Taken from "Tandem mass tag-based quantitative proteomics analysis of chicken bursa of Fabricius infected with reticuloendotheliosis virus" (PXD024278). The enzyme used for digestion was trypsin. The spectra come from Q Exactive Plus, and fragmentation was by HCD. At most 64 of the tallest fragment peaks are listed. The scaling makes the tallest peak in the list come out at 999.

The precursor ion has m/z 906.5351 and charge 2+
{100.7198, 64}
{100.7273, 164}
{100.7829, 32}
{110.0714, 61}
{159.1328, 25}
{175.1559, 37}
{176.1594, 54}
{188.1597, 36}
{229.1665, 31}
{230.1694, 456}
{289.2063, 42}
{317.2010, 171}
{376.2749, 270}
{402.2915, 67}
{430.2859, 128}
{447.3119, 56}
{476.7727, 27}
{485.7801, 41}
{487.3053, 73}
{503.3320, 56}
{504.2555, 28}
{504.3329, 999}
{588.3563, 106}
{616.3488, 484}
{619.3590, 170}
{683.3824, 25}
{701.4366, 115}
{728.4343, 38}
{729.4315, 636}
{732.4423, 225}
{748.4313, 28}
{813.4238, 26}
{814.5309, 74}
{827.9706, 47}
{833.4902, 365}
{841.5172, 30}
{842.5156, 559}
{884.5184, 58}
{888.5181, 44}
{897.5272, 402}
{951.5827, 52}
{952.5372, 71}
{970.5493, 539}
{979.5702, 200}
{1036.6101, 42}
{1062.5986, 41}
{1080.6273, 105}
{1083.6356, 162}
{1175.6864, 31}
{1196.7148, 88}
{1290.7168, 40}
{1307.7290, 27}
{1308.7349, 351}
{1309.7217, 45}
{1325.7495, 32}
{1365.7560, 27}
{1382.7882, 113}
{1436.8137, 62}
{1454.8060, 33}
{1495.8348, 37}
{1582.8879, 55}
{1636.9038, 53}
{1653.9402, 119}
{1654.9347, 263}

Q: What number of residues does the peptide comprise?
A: Residues: 13.

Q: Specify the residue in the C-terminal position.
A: K, that is, lysine.

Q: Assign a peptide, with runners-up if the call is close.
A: {"(+229.16)-SLGELIHTLN(+0.98)GAK(+229.16)": 0.99}

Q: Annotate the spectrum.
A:
110.0714 imm. H
230.1694 whole tag
289.2063 a1
317.2010 b1
376.2749 y1
402.2915 a2
430.2859 b2
447.3119 y2
476.7727 y7-H2O^2+
485.7801 y7^2+
487.3053 b3
504.3329 y3
588.3563 b9-H2O^2+
616.3488 b4
619.3590 y4
683.3824 b11^2+
701.4366 a5
729.4315 b5
732.4423 y5
748.4313 y12^2+
833.4902 y6
842.5156 b6
897.5272 precursor-H2O^2+
951.5827 a7
952.5372 y7-H2O
970.5493 y7
979.5702 b7
1080.6273 b8
1083.6356 y8
1175.6864 b9-H2O
1196.7148 y9
1290.7168 b10-H2O
1308.7349 b10
1325.7495 y10
1365.7560 b11
1382.7882 y11

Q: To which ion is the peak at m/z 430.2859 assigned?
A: m/z 430.2859 is due to b2, that is, the first 2 residues (SL), charge 1+.

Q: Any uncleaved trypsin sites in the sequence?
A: None present.